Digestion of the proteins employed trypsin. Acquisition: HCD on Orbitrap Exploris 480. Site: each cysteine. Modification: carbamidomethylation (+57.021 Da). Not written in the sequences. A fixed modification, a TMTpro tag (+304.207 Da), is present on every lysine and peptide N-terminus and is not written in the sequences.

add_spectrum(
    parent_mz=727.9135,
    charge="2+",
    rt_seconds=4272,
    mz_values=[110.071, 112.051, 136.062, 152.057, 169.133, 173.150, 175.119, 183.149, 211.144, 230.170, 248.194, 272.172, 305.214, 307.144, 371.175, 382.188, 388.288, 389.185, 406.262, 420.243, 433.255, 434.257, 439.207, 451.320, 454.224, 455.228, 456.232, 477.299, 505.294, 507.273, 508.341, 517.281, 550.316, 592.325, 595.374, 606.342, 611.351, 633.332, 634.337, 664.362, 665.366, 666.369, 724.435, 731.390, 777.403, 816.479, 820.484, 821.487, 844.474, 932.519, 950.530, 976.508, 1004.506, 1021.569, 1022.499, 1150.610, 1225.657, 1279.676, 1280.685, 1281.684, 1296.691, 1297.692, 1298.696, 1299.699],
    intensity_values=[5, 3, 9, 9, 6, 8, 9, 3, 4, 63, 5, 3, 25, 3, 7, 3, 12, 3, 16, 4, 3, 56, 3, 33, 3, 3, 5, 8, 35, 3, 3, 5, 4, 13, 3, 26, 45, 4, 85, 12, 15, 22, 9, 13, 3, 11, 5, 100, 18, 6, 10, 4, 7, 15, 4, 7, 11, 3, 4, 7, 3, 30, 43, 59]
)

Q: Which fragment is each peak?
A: 451.320 = y1 +K; 611.351 = y2 +C; 724.435 = y3 +L; 821.487 = y4 +P; 950.530 = y5 +E; 1021.569 = y6 +A; 434.257 = b1 +E; 505.294 = b2 +A; 634.337 = b3 +E; 731.390 = b4 +P; 844.474 = b5 +L; 1004.506 = b6 +C; 932.519 = y5-18; 406.262 = a1; 477.299 = a2; 606.342 = a3; 816.479 = a5; 976.508 = a6; 183.149 = int. PL-28; 211.144 = int. PL; 371.175 = int. PLC; 305.214 = cleaved tag

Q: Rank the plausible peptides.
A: EAEPLCK - 99%

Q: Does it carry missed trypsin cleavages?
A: No.

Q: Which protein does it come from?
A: Kinesin light chain 1 (KLC1, Q07866), residues 315 to 321; number of other genes with the same peptide: 1.